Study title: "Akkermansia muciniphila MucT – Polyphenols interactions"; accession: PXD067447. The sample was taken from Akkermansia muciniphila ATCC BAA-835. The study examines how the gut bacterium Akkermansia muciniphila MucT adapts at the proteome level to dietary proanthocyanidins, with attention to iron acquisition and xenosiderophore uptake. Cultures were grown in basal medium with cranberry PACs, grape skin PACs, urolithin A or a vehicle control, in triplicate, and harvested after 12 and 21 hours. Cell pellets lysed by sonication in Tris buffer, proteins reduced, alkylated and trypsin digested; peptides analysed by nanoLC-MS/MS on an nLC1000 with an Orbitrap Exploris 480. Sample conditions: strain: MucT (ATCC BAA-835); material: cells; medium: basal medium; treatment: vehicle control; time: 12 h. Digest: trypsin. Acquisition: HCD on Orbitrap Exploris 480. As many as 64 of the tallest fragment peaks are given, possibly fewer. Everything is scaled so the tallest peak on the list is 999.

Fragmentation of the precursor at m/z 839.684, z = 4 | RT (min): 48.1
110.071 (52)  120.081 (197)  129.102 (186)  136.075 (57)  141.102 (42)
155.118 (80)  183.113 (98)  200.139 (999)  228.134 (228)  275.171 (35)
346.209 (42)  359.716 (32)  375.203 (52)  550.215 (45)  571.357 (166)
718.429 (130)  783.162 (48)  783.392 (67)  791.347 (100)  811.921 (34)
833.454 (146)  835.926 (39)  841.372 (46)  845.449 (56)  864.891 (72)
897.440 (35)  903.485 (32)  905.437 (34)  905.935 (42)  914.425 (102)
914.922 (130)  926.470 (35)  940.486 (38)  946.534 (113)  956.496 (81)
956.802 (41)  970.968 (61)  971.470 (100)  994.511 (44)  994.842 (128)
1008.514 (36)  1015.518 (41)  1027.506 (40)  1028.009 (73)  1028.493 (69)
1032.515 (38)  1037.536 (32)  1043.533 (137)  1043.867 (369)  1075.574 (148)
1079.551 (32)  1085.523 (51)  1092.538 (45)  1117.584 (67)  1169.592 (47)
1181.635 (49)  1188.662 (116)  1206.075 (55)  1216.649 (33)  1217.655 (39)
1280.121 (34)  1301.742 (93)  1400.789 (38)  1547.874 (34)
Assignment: NIFDTDAFAKYAADHQFVLLELDFPKAAGK [good]
Modified residues: none
Elemental formula: C157H231N37O45
Monoisotopic mass: 3354.6925 Da
Protein: Thioredoxin domain (Amuc_1841, B2UN47)
Protein positions: 63-92
Ion assignments: 275.171 is y3, 346.209 is y4, 571.357 is y6, 718.429 is y7, 359.716 is y7^2, 833.454 is y8, 946.534 is y9, 1075.574 is y10, 1188.662 is y11, 1301.742 is y12, 1547.874 is y14, 1216.649 is y22^2, 994.511 is y27^3, 1043.533 is y28^3, 228.134 is b2, 375.203 is b3, 129.102 is y1-18, 200.139 is a2, 110.071 is imm. H, 120.081 is imm. F, 136.075 is imm. Y, 994.842 is y27^3 M+1, 1043.867 is y28^3 M+1